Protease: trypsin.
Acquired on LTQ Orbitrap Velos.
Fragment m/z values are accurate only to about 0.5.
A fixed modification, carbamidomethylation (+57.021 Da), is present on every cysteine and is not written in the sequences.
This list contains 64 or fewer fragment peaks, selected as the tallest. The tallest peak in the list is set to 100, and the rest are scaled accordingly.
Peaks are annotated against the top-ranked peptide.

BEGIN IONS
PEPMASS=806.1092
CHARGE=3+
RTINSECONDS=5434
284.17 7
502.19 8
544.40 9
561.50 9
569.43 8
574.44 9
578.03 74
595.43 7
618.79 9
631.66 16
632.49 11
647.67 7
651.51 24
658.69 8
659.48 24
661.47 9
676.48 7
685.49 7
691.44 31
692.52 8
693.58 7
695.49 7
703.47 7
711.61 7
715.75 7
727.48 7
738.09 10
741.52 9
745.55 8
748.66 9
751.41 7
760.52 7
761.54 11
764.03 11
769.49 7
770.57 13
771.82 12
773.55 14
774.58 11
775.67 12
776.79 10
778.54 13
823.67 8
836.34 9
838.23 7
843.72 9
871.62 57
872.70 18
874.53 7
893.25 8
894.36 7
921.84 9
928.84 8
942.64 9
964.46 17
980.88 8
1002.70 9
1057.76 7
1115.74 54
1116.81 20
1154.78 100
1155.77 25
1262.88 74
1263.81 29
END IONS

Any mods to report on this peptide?
None to report.

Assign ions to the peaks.
mz,ion
574.44,y5
661.47,y6 +S
774.58,y7 +L
871.62,y8 +P
942.64,y9 +A
1057.76,y10 +D
1154.78,y11 +P
578.03,y11^2+
651.51,y12^2+ +F
893.25,y16^2+
928.84,y17^2+ +A
964.46,y18^2+ +A
561.50,b6
745.55,b8 +AL
874.53,b9 +E
1002.70,b10 +K
502.19,b10^2+
1115.74,b11 +L
1262.88,b12 +F
738.09,b14^2+ +PD
773.55,b15^2+ +A
727.48,b8-H2O
872.70,y8 M+1
1116.81,b11 M+1
1155.77,y11 M+1
1263.81,b12 M+1

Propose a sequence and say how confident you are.
AYAALAALEKLFPDAPLSLEANK [very high]

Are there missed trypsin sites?
Number missed: 1, directly after K10.